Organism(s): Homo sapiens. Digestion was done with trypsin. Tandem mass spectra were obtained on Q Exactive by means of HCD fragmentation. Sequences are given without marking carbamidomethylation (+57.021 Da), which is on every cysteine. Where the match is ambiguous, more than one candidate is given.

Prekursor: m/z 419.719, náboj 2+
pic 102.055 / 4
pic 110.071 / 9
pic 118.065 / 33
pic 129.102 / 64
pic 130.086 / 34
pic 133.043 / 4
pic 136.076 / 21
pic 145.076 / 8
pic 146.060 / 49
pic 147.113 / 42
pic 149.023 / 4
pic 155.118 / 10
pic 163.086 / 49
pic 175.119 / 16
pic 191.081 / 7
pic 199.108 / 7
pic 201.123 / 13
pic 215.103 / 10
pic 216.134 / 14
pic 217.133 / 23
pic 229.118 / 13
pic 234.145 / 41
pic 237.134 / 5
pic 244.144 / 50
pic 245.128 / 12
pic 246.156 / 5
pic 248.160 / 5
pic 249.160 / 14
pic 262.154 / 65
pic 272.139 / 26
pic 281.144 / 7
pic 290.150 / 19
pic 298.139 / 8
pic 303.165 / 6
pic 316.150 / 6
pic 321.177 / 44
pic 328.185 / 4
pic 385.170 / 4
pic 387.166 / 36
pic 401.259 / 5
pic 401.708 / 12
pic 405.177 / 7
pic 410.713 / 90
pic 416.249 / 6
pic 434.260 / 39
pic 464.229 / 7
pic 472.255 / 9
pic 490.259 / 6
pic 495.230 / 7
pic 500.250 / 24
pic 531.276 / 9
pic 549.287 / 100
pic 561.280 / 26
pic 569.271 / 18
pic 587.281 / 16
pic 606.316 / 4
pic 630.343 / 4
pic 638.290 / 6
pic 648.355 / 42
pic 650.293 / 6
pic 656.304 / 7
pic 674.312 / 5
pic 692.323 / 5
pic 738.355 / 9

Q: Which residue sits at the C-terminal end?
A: The residue is lysine (K).

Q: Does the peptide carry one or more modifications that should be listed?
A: Reportable modification: yes; oxidation to kynurenine on W1.

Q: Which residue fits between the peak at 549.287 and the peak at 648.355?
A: Here the gap is 99.068, a match for valine (V) with its residue mass of 99.068.

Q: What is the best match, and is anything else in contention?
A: W(kyn)VDLSSK
Posterior probability: 90%

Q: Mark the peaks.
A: 549.287 = y5, 410.713 = prec-H2O^2, 262.154 = a2, 129.102 = y1-H2O, 163.086 = a1, 321.177 = y3, 147.113 = y1, 648.355 = y6, 234.145 = y2, 434.260 = y4, 387.166 = b3-H2O, 130.086 = y1-NH3, 272.139 = b2-H2O, 500.250 = b4-H2O, 290.150 = b2, 587.281 = b5-H2O, 216.134 = y2-H2O, 229.118 = internal-DL, 201.123 = internal-LS, 215.103 = internal-VD, 531.276 = y5-H2O, 298.139 = internal-DLS-H2O, 405.177 = b3, 416.249 = y4-H2O, 303.165 = y3-H2O, 316.150 = internal-DLS, 674.312 = b6-H2O, 692.323 = b6, 328.185 = internal-VDL, 630.343 = y6-H2O

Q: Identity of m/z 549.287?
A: The m/z 549.287 peak is y5, meaning the last 5 residues (DLSSK), charge 1+.

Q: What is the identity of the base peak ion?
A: m/z 549.287 represents y5, namely the last 5 residues (DLSSK), charge 1+.